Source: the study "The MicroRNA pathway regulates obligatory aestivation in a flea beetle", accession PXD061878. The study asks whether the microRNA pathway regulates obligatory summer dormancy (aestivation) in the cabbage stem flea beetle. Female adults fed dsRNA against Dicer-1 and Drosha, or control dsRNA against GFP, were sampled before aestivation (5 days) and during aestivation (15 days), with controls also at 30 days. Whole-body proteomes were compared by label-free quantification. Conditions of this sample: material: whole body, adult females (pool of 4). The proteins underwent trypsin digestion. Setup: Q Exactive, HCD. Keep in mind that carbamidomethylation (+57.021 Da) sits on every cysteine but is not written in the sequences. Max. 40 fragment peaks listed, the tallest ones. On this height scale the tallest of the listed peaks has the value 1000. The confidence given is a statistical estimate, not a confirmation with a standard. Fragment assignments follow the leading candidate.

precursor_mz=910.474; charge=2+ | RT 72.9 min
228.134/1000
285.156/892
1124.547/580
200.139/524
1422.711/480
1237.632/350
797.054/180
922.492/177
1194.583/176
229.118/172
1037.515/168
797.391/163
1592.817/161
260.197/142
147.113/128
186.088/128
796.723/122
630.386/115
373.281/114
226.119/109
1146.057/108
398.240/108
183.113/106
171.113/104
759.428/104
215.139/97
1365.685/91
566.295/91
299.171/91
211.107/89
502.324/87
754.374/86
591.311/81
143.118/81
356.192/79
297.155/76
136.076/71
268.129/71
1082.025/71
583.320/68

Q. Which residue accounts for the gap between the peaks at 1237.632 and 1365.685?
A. The interval measures 128.053 and matches glutamine (Q), residue mass 128.059.

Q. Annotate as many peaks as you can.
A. 147.113 -> y1, 260.197 -> y2, 373.281 -> y3, 502.324 -> y4, 630.386 -> y5, 759.428 -> y6, 922.492 -> y7, 1037.515 -> y8, 1124.547 -> y9, 1237.632 -> y10, 1365.685 -> y11, 1422.711 -> y12, 1592.817 -> y14, 228.134 -> b2, 285.156 -> b3, 398.240 -> b4, 583.320 -> b6, 211.107 -> b2-NH3, 268.129 -> b3-NH3, 566.295 -> b6-NH3, 200.139 -> a2, 143.118 -> int LG-CO, 171.113 -> int LG, 186.088 -> int GQ, 299.171 -> int LGQ, 356.192 -> int GLGQ, 136.076 -> Imm-Y

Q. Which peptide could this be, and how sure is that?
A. NLGLGQLSDYEQELLK
Match confidence: 99%

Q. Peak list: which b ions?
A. b2, b3, b4 and b6.

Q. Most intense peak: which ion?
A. m/z 228.134 is identified as b2, representing the first 2 residues (NL), charge 1+.